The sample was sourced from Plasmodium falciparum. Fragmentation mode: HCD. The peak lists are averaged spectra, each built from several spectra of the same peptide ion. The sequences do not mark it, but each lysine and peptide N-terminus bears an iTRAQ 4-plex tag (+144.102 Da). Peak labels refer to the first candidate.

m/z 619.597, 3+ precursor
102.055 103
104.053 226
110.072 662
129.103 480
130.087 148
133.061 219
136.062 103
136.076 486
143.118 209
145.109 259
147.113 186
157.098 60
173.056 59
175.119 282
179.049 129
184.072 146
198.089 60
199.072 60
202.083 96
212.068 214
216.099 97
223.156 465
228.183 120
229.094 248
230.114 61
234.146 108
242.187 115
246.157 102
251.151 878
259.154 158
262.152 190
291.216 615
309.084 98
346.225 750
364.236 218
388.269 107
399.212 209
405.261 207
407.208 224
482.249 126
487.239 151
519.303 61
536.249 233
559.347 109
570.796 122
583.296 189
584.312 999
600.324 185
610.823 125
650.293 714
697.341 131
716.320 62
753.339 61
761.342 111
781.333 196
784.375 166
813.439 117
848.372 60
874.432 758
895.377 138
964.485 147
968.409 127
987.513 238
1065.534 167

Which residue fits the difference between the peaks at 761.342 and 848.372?
The separation is 87.030, consistent with serine (S) at residue mass 87.032.

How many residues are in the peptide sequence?
14 residues in total.

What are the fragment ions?
mz,ion
102.055,immonium E
104.053,immonium M
110.072,immonium H
145.109,cleaved tag
175.119,y1
262.152,y2
399.212,y3
407.208,b2
482.249,y4-CH4SO
536.249,b3
583.296,y5-CH4SO
650.293,b4
697.341,y6-CH4SO
753.339,a5
761.342,y6
781.333,b5
784.375,y7-CH4SO
848.372,y7
895.377,b6

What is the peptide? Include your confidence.
FDENMNNSNTM[Oxidation]HSR [secure]